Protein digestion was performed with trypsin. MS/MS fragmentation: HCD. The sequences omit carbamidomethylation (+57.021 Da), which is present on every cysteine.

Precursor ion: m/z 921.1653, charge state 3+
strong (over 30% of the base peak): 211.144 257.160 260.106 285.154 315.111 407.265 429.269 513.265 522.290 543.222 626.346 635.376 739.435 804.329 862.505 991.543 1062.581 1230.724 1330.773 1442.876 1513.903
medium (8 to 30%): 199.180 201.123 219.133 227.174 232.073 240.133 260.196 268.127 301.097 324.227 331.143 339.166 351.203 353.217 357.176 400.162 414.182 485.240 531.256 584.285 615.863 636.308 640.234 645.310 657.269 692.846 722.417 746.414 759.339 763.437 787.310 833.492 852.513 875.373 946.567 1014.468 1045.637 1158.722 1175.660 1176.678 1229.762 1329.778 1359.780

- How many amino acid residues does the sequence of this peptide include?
  26 amino acid residues.

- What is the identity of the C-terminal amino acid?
  Lysine, K.

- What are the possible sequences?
  1) VCASIAGQSISNTIALLAEVQLDFLK (0.99)

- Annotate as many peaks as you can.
  1062.581 (y(9)); 407.265 (y(3)); 260.106 (b(2)); 862.505 (y(7)); 991.543 (y(8)); 635.376 (y(5)); 522.290 (y(4)); 1175.660 (y(10)); 1359.780 (y(12)); 763.437 (y(6)); 339.166 (int. EVQ-H2O); 331.143 (b(3)); 260.196 (y(2)); 746.414 (y(6)-NH3); 584.285 (b(6)-H2O); 400.162 (b(4)-H2O); 357.176 (int. EVQ); 531.256 (b(5))

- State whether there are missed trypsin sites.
  Count: 0.

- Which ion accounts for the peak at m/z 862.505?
  The ion y(7) gives the peak at m/z 862.505; it corresponds to the last 7 residues (VQLDFLK), charge 1+.